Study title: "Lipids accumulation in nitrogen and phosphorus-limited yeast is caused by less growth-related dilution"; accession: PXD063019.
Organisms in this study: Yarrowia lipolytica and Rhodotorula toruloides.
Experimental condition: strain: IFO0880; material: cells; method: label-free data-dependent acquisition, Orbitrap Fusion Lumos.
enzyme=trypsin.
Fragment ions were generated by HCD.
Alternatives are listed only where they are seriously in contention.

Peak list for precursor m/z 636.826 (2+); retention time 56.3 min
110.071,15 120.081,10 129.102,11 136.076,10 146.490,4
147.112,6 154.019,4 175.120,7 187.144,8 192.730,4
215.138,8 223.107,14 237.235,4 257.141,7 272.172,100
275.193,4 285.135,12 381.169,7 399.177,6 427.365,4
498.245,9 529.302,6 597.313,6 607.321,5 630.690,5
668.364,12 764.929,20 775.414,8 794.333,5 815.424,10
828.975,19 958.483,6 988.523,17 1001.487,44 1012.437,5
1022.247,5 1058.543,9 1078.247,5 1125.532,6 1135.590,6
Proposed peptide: HFNVVAFADPR [almost certain, 99%]
PTMs: none
Explained intensity: 58%
Neutral mass: 1271.637 Da
Order taken from the database: A6-F7, A8-D9
Peak labels:
mz,ion
175.120,y1 +R
272.172,y2 +P
775.414,y7
988.523,y9 +NV
1135.590,y10 +F
285.135,b2 +HF
399.177,b3 +N
498.245,b4 +V
597.313,b5 +V
815.424,b7 +AF
1001.487,b9 +AD
381.169,b3-H2O
257.141,a2
110.071,immonium H
120.081,immonium F